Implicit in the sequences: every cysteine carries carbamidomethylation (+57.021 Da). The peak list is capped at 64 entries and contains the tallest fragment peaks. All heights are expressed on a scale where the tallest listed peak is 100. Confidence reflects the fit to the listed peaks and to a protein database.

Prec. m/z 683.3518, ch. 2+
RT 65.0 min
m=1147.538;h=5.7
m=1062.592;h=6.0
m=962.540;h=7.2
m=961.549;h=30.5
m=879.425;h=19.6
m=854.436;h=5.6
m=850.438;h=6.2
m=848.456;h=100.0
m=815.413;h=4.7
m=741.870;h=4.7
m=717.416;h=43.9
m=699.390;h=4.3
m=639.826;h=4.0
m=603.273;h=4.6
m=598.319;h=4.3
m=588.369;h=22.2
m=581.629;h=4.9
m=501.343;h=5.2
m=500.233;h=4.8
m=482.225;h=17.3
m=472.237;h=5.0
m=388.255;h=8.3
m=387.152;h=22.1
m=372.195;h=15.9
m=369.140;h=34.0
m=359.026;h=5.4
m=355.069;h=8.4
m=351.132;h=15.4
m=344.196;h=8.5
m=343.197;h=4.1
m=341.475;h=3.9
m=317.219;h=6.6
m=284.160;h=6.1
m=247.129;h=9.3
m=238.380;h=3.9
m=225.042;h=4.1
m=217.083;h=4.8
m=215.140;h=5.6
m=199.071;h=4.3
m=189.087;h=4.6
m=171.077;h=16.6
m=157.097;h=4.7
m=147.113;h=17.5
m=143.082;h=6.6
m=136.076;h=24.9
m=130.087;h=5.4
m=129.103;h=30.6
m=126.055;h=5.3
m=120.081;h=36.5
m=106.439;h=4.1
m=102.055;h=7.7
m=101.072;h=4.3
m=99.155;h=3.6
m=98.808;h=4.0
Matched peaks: 848.456 (y8); 717.416 (y7); 129.103 (y1-18); 961.549 (y9); 588.369 (y6); 387.152 (b4-18); 147.113 (y1); 388.255 (y4); 102.055 (a1); 143.082 (internal-AA); 317.219 (y3); 1062.592 (y10); 215.140 (internal-TL); 130.087 (y1-17); 501.343 (y5); 500.233 (b5-18); 217.083 (b2); 189.087 (a2); 199.071 (b2-18); 343.197 (internal-SLAA)
Proposed sequence: ESSTLMESLAAVK
Confidence in the match: 0.99
PTMs: none
Calculated monoisotopic mass: 1364.6857 Da
Precursor error: +2.4 ppm
Backbone bonds with an ion: 10 of 12
Protein match: Zinc finger protein 696 (ZNF696, Q9H7X3)
Residues the ladder does not order: E1-S2, A11-V12

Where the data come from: In terms of species, the sample is from Homo sapiens. Recorded for this sample: strain: U2OS; extract: His10-SUMO-2 conjugate purification (denaturing). Proteins were proteolysed with trypsin. The technique used to fragment the peptides was HCD.